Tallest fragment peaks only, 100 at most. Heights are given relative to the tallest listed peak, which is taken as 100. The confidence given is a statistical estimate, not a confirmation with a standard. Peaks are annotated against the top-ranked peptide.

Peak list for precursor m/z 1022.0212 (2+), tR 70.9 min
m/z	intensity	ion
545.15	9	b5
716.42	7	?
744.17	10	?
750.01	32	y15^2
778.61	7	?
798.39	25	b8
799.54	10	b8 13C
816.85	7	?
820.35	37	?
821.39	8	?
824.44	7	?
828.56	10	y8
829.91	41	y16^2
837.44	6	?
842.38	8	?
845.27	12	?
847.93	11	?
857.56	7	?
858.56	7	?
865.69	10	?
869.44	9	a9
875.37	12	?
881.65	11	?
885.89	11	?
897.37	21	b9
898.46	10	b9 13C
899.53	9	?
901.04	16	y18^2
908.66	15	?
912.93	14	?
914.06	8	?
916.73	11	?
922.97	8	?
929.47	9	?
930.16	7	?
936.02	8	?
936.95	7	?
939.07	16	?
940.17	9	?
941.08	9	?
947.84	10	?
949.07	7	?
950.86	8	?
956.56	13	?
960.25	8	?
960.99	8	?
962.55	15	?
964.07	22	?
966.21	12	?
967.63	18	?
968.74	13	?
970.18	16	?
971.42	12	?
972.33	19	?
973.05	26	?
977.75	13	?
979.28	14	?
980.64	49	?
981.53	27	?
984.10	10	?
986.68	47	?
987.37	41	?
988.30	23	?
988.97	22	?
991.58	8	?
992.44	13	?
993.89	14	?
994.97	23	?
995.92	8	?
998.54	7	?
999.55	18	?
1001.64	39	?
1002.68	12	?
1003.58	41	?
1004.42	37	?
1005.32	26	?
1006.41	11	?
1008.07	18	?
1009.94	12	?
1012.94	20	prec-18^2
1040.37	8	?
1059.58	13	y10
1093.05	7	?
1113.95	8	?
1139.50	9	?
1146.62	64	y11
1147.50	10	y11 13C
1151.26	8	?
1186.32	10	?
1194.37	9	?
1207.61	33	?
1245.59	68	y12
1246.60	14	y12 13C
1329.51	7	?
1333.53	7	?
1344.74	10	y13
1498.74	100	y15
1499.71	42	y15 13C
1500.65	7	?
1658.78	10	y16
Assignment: LEAAC(cam)PGVVSC(cam)ADVLALAAR
ID confidence: confident, 99%
Alternative assignments: nothing close
Mods: carbamidomethylation on C5 and carbamidomethylation on C11
Theoretical neutral mass: 2042.0289 Da
Mass error: -0.5 ppm
Explained intensity: 31%
Bonds covered: 8 of 19
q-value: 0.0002

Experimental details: The protease here was trypsin. Fragmentation = CID. Low-resolution MS/MS; allow 0.5 m/z on fragment masses.